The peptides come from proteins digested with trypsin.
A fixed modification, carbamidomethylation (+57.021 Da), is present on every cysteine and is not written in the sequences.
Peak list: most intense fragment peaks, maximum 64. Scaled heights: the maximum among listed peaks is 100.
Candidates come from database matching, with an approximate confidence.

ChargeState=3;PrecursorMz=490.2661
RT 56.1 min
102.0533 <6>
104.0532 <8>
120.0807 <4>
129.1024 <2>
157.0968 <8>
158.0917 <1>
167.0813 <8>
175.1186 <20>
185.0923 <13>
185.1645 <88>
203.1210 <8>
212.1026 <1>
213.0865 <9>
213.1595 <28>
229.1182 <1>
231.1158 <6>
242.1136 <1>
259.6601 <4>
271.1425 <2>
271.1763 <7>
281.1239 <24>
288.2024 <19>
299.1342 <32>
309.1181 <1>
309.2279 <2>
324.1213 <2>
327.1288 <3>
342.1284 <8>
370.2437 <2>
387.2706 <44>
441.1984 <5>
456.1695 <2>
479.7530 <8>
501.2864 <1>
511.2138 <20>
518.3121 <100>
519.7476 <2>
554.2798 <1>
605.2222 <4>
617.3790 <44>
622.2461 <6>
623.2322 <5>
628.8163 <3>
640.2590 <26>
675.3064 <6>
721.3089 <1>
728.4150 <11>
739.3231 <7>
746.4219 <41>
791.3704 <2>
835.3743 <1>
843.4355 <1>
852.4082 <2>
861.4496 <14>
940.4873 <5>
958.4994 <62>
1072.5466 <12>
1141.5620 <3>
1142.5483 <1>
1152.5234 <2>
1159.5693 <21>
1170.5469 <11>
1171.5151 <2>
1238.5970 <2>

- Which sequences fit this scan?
  LVPSNPDEVMVIR (confident)

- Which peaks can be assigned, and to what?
  y_4 at 518.31, a_2 at 185.16, y_8 at 958.50, y_3 at 387.27, y_5 at 617.38, y_6 at 746.42, PSN internal at 299.13, b_2 at 213.16, PSNPDE internal at 640.26, PSN-H2O internal at 281.12, y_10 at 1159.57, y_1 at 175.12, PSNPD internal at 511.21, y_2 at 288.20, y_7 at 861.45, PS internal at 185.09, y_9 at 1072.55, y_6-H2O at 728.42, PD internal at 213.09, PS-H2O internal at 167.08, PDE internal at 342.13, y_8++ at 479.75, M immonium at 104.05, VM-CO internal at 203.12, PS-CO internal at 157.10, y_2-NH3 at 271.18, VM internal at 231.12, E immonium at 102.05, y_8-H2O at 940.49, PDEV internal at 441.20, y_4++ at 259.66, y_10-H2O at 1141.56, y_11++ at 628.82, NPD internal at 327.13, b_8 at 852.41, y_3-NH3 at 370.24, NPDE internal at 456.17, PDE-H2O internal at 324.12, NP internal at 212.10, EV internal at 229.12, y_1-NH3 at 158.09, y_4-NH3 at 501.29, y_10-NH3 at 1142.55, b_8-NH3 at 835.37, y_7-H2O at 843.44

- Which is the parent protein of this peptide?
  Beta-lactamase-like protein (SMACR_01340, A0A8S8ZW49), residues 106 to 118.

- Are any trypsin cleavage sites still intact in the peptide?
  None.

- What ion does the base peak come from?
  m/z 518.3121 is y_4: the last 4 residues (MVIR), charge 1+.

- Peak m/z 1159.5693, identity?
  Identity of m/z 1159.5693: y_10 - the last 10 residues (SNPDEVMVIR), charge 1+.